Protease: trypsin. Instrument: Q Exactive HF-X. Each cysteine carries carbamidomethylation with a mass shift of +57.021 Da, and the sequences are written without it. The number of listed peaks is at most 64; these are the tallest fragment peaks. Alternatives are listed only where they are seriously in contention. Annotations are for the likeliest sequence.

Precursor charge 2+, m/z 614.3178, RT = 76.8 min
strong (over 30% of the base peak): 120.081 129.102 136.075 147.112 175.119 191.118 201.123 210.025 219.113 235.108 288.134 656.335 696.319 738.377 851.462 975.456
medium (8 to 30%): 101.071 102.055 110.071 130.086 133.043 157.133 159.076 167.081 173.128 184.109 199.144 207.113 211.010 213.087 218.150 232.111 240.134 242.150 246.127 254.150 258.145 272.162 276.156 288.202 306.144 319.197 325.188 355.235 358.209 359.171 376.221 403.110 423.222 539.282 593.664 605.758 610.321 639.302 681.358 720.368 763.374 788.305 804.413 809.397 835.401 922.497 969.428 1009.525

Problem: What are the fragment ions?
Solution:
- y1 +K, 147.112
- y2 +A, 218.150
- y3 +T, 319.197
- y4 +G, 376.221
- y5 +Y, 539.282
- y6 +A, 610.321
- y7 +A, 681.358
- y8 +G, 738.377
- y9 +L, 851.462
- y10 +A, 922.497
- y11 +S, 1009.525
- b2 +AF, 219.113
- b3 +S, 306.144
- y1-H2O, 129.102
- y1-NH3, 130.086
- y2-NH3, 201.123
- y4-H2O, 358.209
- y8-H2O, 720.368
- b3-H2O, 288.134
- b4-H2O, 359.171
- a2, 191.118
- int SA, 159.076
- int FS-CO, 207.113
- int FS, 235.108
- int ALG, 242.150
- int SAL-H2O, 254.150
- int SAL, 272.162
- imm(F), 120.081
- imm(Y), 136.075

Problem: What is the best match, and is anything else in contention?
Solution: AFSALGAAYGTAK (99%)

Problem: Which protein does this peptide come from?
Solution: V-type proton ATPase proteolipid subunit (DPMN_191608, A0A9D4BG02, Dreissena polymorpha), residues 22 to 34.

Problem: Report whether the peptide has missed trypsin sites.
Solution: No.

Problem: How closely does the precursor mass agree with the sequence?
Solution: The calculated m/z equals 614.3220; accordingly, the error equals -6.9 ppm.

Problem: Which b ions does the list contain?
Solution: b2 and b3.